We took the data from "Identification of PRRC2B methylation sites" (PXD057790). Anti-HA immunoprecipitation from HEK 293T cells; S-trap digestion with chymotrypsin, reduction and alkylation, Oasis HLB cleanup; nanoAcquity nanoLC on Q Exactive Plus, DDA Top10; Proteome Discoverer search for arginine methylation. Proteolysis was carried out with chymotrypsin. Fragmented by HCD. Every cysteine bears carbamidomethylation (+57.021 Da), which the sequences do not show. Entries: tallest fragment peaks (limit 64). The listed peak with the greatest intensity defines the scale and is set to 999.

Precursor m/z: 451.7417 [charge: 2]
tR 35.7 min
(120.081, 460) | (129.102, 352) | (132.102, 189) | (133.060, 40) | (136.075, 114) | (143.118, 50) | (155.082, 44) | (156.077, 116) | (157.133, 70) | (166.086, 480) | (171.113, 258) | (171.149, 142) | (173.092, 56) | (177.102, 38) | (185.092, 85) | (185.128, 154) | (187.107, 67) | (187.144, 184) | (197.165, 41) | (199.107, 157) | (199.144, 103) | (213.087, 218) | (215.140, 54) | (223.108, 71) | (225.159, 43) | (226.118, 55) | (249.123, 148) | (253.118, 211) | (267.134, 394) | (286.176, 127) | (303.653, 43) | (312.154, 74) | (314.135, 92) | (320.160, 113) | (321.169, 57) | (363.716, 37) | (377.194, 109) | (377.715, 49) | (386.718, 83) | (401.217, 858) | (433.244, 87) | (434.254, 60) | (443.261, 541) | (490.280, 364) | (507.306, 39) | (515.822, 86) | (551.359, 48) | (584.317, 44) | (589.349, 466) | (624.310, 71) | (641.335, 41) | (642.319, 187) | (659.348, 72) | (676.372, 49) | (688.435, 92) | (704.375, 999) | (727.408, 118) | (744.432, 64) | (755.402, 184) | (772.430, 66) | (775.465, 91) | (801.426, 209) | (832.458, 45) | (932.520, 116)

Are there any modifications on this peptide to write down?
No modification to report.

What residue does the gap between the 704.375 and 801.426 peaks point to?
The observed gap, 97.051, agrees with the residue mass of proline (P), 97.053.

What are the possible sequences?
{"TPDVIRAM": 0.99}

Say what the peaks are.
171.11 is a2+, 199.11 is b2+, 312.15 is int PDV, 314.14 is b3+, 377.19 is y3+, 401.22 is y7++, 490.28 is y4+, 589.35 is y5+, 704.38 is y6+, 801.43 is y7+

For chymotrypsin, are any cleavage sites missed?
No missed cleavages.

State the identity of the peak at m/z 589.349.
Ion: y5+. m/z: 589.349. Corresponds to the last 5 residues (VIRAM), charge 1+.

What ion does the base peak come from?
At m/z 704.375: y6+, corresponding to the last 6 residues (DVIRAM), charge 1+.

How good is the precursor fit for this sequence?
That is an error of -0.3 ppm, since the calculated m/z is 451.7418.